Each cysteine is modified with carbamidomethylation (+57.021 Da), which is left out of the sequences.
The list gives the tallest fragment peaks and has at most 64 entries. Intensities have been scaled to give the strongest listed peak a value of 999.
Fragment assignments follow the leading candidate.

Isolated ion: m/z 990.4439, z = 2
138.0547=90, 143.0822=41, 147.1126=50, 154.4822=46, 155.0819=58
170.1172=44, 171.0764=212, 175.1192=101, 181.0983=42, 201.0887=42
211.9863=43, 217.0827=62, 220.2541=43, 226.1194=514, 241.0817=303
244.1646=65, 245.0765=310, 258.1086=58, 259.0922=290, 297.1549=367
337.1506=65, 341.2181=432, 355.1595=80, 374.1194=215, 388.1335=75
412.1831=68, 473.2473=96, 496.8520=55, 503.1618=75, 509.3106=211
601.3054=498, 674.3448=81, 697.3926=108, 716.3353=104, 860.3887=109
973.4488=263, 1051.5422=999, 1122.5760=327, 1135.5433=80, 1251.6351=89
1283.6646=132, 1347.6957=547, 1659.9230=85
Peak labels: 147.1126 = y1, 217.0827 = a2, 226.1194 = int(PQ), 241.0817 = int(EE-H2O), 244.1646 = y2, 245.0765 = b2, 258.1086 = int(QE), 259.0922 = int(EE), 297.1549 = int(PQA), 337.1506 = int(EPQ-H2O), 341.2181 = y3, 355.1595 = int(EPQ), 374.1194 = b3, 388.1335 = int(EEE), 503.1618 = b4, 509.3106 = y5, 674.3448 = y13^2+, 697.3926 = y7, 1051.5422 = y10, 1122.5760 = y11, 1347.6957 = y13
First choice: DEEEEPQAPQESTPAPPK via the M+1 peak
Certainty: 90%
Mods: none
Calculated monoisotopic mass: 1977.8803 Da
Bond coverage: 11 of 17
Organism: Homo sapiens

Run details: Sample source (organism): Homo sapiens. Sample conditions: material: colon mucosa biopsy; clinical group: rheumatoid arthritis, gastrointestinal healthy; method: label-free LC-MS/MS, Q Exactive Plus, positive DDA. Method used for fragmentation: HCD.